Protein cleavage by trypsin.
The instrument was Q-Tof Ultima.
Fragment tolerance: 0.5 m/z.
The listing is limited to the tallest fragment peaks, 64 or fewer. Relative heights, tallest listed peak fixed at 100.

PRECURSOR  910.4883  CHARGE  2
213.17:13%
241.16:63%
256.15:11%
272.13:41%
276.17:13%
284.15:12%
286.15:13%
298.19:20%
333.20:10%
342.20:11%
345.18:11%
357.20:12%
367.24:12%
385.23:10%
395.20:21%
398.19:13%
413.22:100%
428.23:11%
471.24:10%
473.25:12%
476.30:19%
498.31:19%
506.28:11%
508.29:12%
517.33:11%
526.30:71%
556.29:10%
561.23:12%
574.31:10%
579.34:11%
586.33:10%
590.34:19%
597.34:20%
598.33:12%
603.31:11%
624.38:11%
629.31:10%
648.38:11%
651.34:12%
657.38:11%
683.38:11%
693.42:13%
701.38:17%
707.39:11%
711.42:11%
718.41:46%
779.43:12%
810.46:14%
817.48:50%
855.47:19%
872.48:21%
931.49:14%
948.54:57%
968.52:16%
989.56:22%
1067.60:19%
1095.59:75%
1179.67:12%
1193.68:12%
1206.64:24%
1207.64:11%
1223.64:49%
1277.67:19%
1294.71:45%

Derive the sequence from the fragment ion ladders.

The precursor appears at m/z 910.4883 with charge 2+; its neutral mass is 1818.962 Da.

The y ladder begins at 19.018 (water plus a proton) and is read from the C-terminus:
y2 276.17: +257.15 = a gap, perhaps A + W, or C(+57.02) + P, or E + K/Q, or R + T
y4 476.30: +200.13 = a gap, perhaps A + E, or L/I + S, or T + V
y5 590.34: +114.04 = N
y6 718.41: +128.07 = K/Q
y7 817.48: +99.07 = V
y8 948.54: +131.06 = M
y9 1095.59: +147.05 = F
y10 1223.64: +128.05 = K/Q
y11 1294.71: +71.07 = A
Last y ion to whole peptide (MH+): 525.26 = a gap of unknown composition

Here is the b series, read from the N-terminus and starting from a proton (1.007):
b 241.16: +240.15 = a gap of unknown composition
b 298.19: +57.03 = G
b 413.22: +115.03 = D
b 526.30: +113.08 = L/I
b 597.34: +71.04 = A
b 872.48: +275.14 = a gap, perhaps C(+57.02) + D, or F + K/Q, or K/Q + M(+15.99)

Sequence with mass gaps: <240.15>GDLA(K/Q)FMV(K/Q)N<200.13><257.15>. Each L may be isoleucine.

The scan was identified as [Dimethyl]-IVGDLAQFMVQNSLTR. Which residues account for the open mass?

- [Dimethyl]-IV: calculated 240.184, observed 240.15
- SL: calculated 200.116, observed 200.13
- TR: calculated 257.149, observed 257.15
Total: 1818.966 Da calculated, 1818.962 Da from the precursor.

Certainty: good
Explained peaks: 276.17 -> y2; 476.30 -> y4; 590.34 -> y5; 718.41 -> y6; 817.48 -> y7; 948.54 -> y8; 1095.59 -> y9; 1223.64 -> y10; 1294.71 -> y11; 241.16 -> b2; 298.19 -> b3; 413.22 -> b4; 526.30 -> b5; 597.34 -> b6; 872.48 -> b8; 701.38 -> y6-NH3; 931.49 -> y8-NH3; 1206.64 -> y10-NH3; 1277.67 -> y11-NH3; 395.20 -> b4-H2O; 508.29 -> b5-H2O; 579.34 -> b6-H2O; 707.39 -> b7-H2O; 855.47 -> b8-NH3; 213.17 -> a2; 385.23 -> a4; 498.31 -> a5; 1207.64 -> y10-NH3 iso1